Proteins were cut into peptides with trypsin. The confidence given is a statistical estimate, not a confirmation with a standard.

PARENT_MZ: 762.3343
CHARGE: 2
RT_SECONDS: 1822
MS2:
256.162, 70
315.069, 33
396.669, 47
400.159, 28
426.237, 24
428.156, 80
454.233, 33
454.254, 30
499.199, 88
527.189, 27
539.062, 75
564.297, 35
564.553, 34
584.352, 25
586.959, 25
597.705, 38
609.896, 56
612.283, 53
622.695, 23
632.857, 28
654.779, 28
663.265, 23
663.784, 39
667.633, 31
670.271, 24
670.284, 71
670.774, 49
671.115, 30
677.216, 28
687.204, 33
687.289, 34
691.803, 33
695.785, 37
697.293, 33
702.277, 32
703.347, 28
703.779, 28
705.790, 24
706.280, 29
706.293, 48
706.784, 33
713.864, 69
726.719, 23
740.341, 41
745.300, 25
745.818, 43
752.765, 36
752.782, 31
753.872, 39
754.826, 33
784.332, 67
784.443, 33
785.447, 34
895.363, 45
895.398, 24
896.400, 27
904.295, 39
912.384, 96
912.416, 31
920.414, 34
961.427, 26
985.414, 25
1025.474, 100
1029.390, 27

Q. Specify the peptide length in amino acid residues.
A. 12 residues.

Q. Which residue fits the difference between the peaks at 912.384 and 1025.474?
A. Gap of 113.090 observed, consistent with residue mass 113.084 for leucine or isoleucine (L/I).

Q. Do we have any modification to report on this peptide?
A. Yes. Reportable: phosphorylation on Y4 and carbamidomethylation on C11.

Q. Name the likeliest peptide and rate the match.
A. IAAY[Phospho]LQSDQFC[Carbamidomethyl]K
Certainty: confident

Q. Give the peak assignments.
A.
ion	m/z
b3	256.162
internal-AY[Phospho]L	428.156
b4	499.199
b5	612.283
y10^2	670.271
y5	697.293
y11^2	705.790
b6	740.341
y6	784.332
y7-NH3	895.363
y7	912.384
y8	1025.474

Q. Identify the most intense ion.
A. Ion y8 is the peak at m/z 1025.474: the last 8 residues (LQSDQFCK), charge 1+.

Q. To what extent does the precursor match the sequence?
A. Calculation gives m/z 762.3336, hence an error of +0.9 ppm.